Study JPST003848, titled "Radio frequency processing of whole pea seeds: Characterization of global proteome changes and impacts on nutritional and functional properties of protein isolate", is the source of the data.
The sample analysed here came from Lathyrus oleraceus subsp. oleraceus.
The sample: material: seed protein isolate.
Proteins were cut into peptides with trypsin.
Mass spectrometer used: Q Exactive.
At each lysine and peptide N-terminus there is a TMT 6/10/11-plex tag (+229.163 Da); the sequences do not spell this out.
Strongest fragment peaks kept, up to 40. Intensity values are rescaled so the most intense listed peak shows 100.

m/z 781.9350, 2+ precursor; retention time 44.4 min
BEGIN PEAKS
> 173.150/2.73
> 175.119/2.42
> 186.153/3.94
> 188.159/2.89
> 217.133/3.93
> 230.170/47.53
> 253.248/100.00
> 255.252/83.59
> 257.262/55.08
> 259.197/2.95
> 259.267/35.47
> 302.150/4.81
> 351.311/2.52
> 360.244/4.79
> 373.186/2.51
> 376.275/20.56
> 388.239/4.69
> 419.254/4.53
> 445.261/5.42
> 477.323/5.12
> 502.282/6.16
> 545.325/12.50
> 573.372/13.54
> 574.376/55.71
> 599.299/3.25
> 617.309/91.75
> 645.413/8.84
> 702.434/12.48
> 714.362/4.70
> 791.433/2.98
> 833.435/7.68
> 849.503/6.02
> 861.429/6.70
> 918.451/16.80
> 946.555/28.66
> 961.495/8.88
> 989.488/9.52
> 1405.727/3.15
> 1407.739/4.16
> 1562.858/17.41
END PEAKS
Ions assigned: 617.309 -> b5, 574.376 -> y3, 230.170 -> tag ion, 946.555 -> y7, 376.275 -> y1, 1562.858 -> prec, 918.451 -> b8, 702.434 -> y5, 989.488 -> b9, 961.495 -> a9, 645.413 -> y4, 833.435 -> a7, 861.429 -> b7, 502.282 -> b4, 849.503 -> y6, 445.261 -> b3, 477.323 -> y2, 302.150 -> internal PFG, 360.244 -> a2, 714.362 -> b6, 388.239 -> b2, 599.299 -> b5-H2O, 259.197 -> a1, 373.186 -> internal PFGA
First choice: GTGGDPFGAPTK - secure, 99%
Mods: only the fixed ones
Calculated mass: 1561.8506 Da
Precursor error: +3.1 ppm
Taxon: Pisum sativum
Measured neutral mass: 1561.855 Da
Order taken from the database: G1-T2